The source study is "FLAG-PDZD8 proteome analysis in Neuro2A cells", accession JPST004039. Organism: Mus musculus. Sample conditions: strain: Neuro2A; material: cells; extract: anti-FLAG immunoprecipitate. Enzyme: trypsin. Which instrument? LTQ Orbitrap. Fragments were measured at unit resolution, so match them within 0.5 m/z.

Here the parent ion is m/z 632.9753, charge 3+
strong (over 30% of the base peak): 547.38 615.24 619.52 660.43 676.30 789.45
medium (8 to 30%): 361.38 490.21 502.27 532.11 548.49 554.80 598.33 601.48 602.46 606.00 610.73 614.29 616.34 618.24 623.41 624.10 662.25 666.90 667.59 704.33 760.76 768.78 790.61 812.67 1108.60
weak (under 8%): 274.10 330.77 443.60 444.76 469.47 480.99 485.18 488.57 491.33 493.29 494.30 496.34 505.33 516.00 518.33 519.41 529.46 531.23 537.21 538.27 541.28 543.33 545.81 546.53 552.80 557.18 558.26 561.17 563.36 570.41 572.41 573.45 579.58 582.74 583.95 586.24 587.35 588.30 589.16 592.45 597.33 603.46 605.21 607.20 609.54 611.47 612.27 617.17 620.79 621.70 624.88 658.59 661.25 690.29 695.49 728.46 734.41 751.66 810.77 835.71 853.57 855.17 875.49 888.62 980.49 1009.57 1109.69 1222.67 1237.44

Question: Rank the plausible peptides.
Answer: KFSNQETC[Propionamide]VEIGESVR [good, 85%] or anything else [speculative, 15%]

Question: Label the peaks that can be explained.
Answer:
mz,ion
361.38,y3
490.21,y4
491.33,y4 isotope
532.11,y9^2
547.38,y5
548.49,y5 isotope
554.80,b9^2
587.35,b5-18
605.21,b5
619.52,b10^2
660.43,y6
661.25,y6 isotope
666.90,b11-18^2
676.30,b11^2
704.33,b12^2
734.41,b6
768.78,b13^2
789.45,y7
790.61,y7 isotope
812.67,b14^2
888.62,y8
1009.57,b8
1108.60,b9
1109.69,b9 isotope
1237.44,b10

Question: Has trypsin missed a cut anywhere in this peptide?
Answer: After K1; 1 in total.

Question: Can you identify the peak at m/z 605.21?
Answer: m/z 605.21, ion b5, the first 5 residues (KFSNQ), charge 1+.